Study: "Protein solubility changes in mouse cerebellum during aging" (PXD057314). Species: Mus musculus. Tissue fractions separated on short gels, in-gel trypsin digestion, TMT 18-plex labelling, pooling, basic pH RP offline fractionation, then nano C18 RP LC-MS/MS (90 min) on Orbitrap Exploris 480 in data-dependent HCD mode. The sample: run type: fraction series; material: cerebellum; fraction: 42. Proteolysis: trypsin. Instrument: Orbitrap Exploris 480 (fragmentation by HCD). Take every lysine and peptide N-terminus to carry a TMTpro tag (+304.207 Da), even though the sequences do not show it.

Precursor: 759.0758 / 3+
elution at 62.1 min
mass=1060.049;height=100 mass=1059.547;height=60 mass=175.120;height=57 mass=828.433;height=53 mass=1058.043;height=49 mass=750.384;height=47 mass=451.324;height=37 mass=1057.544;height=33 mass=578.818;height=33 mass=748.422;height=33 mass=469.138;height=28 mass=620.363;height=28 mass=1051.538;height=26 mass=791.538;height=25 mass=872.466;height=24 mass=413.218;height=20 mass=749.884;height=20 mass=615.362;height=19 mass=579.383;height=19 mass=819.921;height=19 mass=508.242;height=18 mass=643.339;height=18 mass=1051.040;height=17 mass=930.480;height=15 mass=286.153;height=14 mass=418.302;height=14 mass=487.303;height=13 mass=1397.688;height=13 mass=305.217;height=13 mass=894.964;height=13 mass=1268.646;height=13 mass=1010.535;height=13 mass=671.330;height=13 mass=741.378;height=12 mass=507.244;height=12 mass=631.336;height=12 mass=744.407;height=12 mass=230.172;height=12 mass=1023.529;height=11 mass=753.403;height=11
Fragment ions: y1 at 175.12; y2-NH3 at 286.15; cleaved tag at 305.22; b1 at 418.30; y4 at 487.30; y9²⁺ at 578.82; y5 at 615.36; b3 at 620.36; y10²⁺ at 643.34; y6 at 744.41; b4 at 748.42; parent-NH3³⁺ at 753.40; y13-NH3²⁺ at 819.92; y13²⁺ at 828.43; y7 at 872.47; b12²⁺ at 894.96; b13²⁺ at 930.48; y10-NH3 at 1268.65; y11-NH3 at 1397.69
Possible sequences:
- LSDQLEEQRQEQALQR (prob. 99%)
PTMs: only the fixed ones
Calculated monoisotopic mass: 2274.1889 Da
Precursor error: +7.3 ppm
Intensity explained: 42%
Protein: Nesprin-1 (Syne1, Q6ZWR6)
Protein positions: 6081-6096
Protein's organism: Mus musculus